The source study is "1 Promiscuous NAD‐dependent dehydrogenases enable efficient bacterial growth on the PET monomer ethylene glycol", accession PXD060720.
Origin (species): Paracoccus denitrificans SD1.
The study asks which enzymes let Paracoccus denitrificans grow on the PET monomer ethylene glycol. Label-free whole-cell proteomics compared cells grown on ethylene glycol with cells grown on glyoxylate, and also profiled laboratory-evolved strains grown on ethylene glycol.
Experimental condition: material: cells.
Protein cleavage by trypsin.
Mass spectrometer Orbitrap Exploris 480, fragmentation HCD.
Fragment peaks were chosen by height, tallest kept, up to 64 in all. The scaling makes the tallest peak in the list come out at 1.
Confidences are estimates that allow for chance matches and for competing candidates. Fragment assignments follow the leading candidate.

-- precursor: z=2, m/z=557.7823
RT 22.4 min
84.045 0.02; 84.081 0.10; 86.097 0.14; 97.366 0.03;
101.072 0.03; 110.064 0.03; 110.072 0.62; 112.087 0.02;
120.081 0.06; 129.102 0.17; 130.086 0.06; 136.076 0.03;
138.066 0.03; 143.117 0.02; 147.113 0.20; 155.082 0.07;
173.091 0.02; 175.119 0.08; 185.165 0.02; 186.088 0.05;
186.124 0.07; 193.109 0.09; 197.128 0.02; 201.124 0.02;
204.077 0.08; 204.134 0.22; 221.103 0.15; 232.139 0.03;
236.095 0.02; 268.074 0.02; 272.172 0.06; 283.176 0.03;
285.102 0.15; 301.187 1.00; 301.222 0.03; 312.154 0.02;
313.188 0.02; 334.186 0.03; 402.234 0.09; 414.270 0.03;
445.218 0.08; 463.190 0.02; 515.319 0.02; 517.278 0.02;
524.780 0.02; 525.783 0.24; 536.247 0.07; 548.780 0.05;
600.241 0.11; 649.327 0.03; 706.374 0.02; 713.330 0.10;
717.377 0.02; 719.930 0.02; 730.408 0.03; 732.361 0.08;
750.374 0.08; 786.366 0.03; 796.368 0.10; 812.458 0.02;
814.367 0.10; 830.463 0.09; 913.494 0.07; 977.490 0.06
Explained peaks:
147.113,y1
204.134,y2
301.187,y3
402.234,y4
515.319,y5
717.377,y7
830.463,y8
977.490,y9
285.102,b2
600.241,b5
713.330,b6
814.367,b7
129.102,y1-H2O
130.086,y1-NH3
186.124,y2-H2O
283.176,y3-H2O
812.458,y8-H2O
913.494,y9-CH4SO
221.103,b2-CH4SO
334.186,b3-CH4SO
536.247,b5-CH4SO
649.327,b6-CH4SO
750.374,b7-CH4SO
796.368,b7-H2O
525.783,p-CH4SO++
548.780,p-H2O++
155.082,internal-PG
201.124,internal-LS
84.081,imm(K-NH3)
86.097,imm(L/I)
110.072,imm(H)
Proposed sequence: HM(ox)LSDLTPGK
Certainty: very high, 99%
Runners-up: none in contention
Elemental formula: C47H79N13O16S
Monoisotopic mass: 1113.5488 Da
Source protein: NAD(P) transhydrogenase subunit alpha (Pden_4048, A1B9C0)
Location: 338-347
Neutral mass: 1113.550 Da